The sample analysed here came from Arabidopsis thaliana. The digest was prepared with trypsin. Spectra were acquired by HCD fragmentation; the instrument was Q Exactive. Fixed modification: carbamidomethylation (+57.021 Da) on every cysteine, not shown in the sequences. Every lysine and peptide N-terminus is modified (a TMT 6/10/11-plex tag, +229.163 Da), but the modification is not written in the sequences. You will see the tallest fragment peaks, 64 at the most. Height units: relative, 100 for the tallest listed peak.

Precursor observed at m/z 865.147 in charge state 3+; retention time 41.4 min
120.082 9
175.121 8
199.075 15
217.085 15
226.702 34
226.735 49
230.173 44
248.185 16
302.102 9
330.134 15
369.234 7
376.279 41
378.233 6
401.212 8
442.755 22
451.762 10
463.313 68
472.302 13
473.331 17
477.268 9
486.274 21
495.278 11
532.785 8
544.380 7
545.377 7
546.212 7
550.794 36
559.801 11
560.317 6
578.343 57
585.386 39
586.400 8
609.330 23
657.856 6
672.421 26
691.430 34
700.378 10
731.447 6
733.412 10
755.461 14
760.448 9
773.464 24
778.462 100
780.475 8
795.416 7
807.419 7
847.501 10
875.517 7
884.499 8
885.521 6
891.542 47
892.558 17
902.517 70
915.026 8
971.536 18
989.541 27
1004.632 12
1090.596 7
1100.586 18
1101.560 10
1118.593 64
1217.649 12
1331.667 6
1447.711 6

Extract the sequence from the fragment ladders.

The precursor appears at m/z 865.147 with charge 3+; its neutral mass is 2592.419 Da.

y series from the C-terminal end, starting value H2O + H+ (19.018):
y1 376.279: +357.261 = K(+229.16)
y2 463.313: +87.034 = S
y3 578.343: +115.030 = D
y4 691.430: +113.087 = L/I
y5 778.462: +87.032 = S
y6 891.542: +113.080 = L/I
y7 1004.632: +113.090 = L/I
MH+ exceeds the last y ion by 1588.79, corresponding to residues not identified by this step

The b-ion series, read from the N-terminus, with a start of 1.007 (one proton):
b2 472.302: +471.295 = a gap (could be E + L/I, after taking off the terminal +229.16, in either order)
b3 585.386: +113.084 = L/I
b4 672.421: +87.035 = S
b5 773.464: +101.043 = T
b6 902.517: +129.053 = E
b7 989.541: +87.024 = S
b8 1118.593: +129.052 = E
b9 1217.649: +99.056 = V
b11 1447.711: +230.062 = maybe D + D

Given the precursor mass, the b ion at 1447.711 and the y ion at 1004.632 break bonds that are 142.09 apart: maybe A + A

Reading, N- to C-terminus: <471.295>LSTESEV<230.062><142.09>LLSLDSK (unresolved stretches are given as masses). Read L as L or I.

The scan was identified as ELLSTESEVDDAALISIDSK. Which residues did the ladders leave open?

Gap 471.295 -> (+229.16)-EL (471.290)
Gap 230.062 -> DD (230.054)
Gap 142.09 -> AA (142.074)
Peptide mass: 2592.379 Da (calculated).

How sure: secure
Peak labels:
  778.462 y_5
  902.517 b_6
  463.313 y_2
  1118.593 b_8
  578.343 y_3
  891.542 y_6
  230.173 intact tag
  376.279 y_1
  585.386 b_3
  691.430 y_4
  989.541 b_7
  672.421 b_4
  773.464 b_5
  971.536 b_7-H2O
  1100.586 b_8-H2O
  892.558 y_6 isotope
  217.085 internal-ES
  199.075 internal-ES-H2O
  330.134 internal-VDD
  755.461 b_5-H2O
  472.302 b_2
  1217.649 b_9
  1004.632 y_7
  302.102 internal-DDA
  760.448 y_5-H2O
  884.499 b_6-H2O
  1090.596 a_8
  1447.711 b_11